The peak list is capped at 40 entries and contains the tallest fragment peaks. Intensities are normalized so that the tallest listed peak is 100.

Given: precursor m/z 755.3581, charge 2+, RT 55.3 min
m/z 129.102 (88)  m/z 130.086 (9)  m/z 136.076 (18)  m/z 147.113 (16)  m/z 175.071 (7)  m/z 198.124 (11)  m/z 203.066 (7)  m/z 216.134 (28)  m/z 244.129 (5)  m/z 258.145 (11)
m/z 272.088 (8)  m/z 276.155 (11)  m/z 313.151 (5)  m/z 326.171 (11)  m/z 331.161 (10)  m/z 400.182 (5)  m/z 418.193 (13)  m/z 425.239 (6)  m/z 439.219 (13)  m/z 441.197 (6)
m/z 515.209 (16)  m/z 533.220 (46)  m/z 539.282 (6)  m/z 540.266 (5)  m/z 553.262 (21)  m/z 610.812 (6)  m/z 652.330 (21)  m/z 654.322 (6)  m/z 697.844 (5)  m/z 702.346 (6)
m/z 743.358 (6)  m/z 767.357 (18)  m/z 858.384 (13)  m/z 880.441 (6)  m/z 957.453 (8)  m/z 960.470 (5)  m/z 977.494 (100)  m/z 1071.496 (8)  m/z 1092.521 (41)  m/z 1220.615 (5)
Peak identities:
y1-H2O	129.102
y1-NH3	130.086
Imm-Y	136.076
y1	147.113
a2	175.071
int SK-H2O	198.124
b2	203.066
int SK	216.134
int KD	244.129
y2-H2O	258.145
b3-H2O	272.088
y2	276.155
int SKD-H2O	313.151
int DPI	326.171
int SKD	331.161
b4-H2O	400.182
b4	418.193
int PIDV	425.239
y3	439.219
int DPID	441.197
b5-H2O	515.209
b5	533.220
int PIDVN	539.282
y4	553.262
y10++	610.812
y5	652.330
y11++	654.322
y12++	697.844
int PIDVNY	702.346
b7	743.358
y6	767.357
b8	858.384
y7	880.441
b9	957.453
y8-NH3	960.470
y8	977.494
b10	1071.496
y9	1092.521
y10	1220.615
Match: DSSKDPIDVNYEK
Estimated confidence: near certain, 99%
Modifications: none
Chemical formula: C64H100N16O26
Monoisotopic mass: 1508.6995 Da
Precursor error: +1.4 ppm
Bonds covered: 12 of 12
From protein: Poly [ADP-ribose] polymerase 1 (PARP1, P09874)
Residues whose order the peaks leave open: none

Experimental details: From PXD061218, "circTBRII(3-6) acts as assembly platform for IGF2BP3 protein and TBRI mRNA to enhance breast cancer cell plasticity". Taxon: Homo sapiens. Sample conditions: strain: MDA-MB-231; material: cell lysate; extract: RNA pull-down with biotinylated antisense probe, on-bead tryptic digest. Digestion protease: trypsin. Measured on Orbitrap Exploris 480 (HCD).